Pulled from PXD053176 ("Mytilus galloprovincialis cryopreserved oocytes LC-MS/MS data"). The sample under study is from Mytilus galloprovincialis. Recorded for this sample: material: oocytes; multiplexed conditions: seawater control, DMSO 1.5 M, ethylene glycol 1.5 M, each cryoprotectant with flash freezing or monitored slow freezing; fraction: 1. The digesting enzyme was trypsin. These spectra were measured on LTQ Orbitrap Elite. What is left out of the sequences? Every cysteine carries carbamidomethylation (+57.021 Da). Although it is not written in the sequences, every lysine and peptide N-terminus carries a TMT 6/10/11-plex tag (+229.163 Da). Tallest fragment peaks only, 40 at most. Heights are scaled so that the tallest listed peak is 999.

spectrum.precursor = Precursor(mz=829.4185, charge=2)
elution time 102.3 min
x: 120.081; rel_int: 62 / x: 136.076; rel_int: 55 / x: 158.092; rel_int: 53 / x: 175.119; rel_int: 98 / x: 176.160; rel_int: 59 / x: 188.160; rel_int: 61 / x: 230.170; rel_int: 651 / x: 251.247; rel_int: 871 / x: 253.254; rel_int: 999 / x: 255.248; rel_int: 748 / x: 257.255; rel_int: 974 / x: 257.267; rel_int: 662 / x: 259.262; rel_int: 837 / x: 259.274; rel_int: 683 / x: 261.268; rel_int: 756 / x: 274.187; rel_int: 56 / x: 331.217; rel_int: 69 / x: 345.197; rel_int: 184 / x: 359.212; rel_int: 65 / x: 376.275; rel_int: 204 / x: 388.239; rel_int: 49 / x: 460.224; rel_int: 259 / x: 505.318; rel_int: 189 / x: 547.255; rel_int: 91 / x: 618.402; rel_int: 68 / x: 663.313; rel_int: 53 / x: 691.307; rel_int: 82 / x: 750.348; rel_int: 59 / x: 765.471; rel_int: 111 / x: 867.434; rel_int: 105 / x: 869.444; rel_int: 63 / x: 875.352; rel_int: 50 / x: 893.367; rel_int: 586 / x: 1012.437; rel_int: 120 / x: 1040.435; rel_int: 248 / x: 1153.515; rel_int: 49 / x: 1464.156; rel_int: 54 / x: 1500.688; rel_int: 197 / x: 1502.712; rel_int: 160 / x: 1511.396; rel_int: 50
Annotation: y1 +K (376.28), y2 +E (505.32), y3 +I (618.40), y4 +F (765.47), b1 +D (345.20), b2 +D (460.22), b3 +S (547.26), b5 +GS (691.31), b7 +SD (893.37), b8 +F (1040.44), b9 +I (1153.52), b7-H2O (875.35), a5 (663.31), a8 (1012.44), immonium F (120.08), intact tag (230.17)
Proposed peptide: DDSGSSDFIEK (confidence 99%)
Formula: C65[13C]8H114N14[15N]2O27 | Precursor mass error: -1.4 ppm | Bond coverage: 8 of 10 | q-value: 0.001 | Protein match: Sorting nexin-2 (MGAL_10B019760, A0A8B6DEG7) | Position in protein: 230-240